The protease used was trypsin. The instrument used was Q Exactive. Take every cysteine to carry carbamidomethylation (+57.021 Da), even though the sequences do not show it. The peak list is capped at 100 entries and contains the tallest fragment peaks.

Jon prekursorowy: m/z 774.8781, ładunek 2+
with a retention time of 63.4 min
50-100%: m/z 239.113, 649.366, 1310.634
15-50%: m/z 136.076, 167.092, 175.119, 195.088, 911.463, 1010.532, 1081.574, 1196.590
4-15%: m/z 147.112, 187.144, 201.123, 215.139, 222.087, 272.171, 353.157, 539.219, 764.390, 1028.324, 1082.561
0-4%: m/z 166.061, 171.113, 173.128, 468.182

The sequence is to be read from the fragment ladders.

With a charge of 2+, the precursor at m/z 774.8781 amounts to 1547.742 Da as a neutral molecule.

The y series goes from the C-terminus, and its starting value is water plus a proton (19.018):
y1 175.119: +156.101 = R
y2 272.171: +97.052 = P
y(n) 649.366: +377.195 = unidentified residues
y(n) 764.390: +115.024 = D
y(n) 911.463: +147.073 = F
y(n) 1010.532: +99.069 = V
y(n) 1081.574: +71.042 = A
y(n) 1196.590: +115.016 = D
y(n) 1310.634: +114.044 = N
Gap between the last y ion and the whole peptide (MH+): 238.11 = a gap (could be H + T, in either order)

b series | from N-terminus | start H+ (1.007):
b2 239.113: +238.106 = a gap (could be H + T, in either order)
b3 353.157: +114.044 = N
b4 468.182: +115.025 = D
b5 539.219: +71.037 = A

Partial sequence: {238.106}NDAVFD{377.195}PR.

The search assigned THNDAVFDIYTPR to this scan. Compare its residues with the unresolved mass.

TH weighs 238.107, for the gap of 238.106.
IYT weighs 377.195, for the gap of 377.195.
Its calculated mass is 1547.737 Da, and the precursor gives 1547.742.

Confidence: 0.99
Peaks accounted for:
136.076 immonium Y
171.113 int AV
175.119 y1
239.113 b2
272.171 y2
353.157 b3
468.182 b4
539.219 b5
649.366 y5
764.390 y6
911.463 y7
1010.532 y8
1081.574 y9
1196.590 y10
1310.634 y11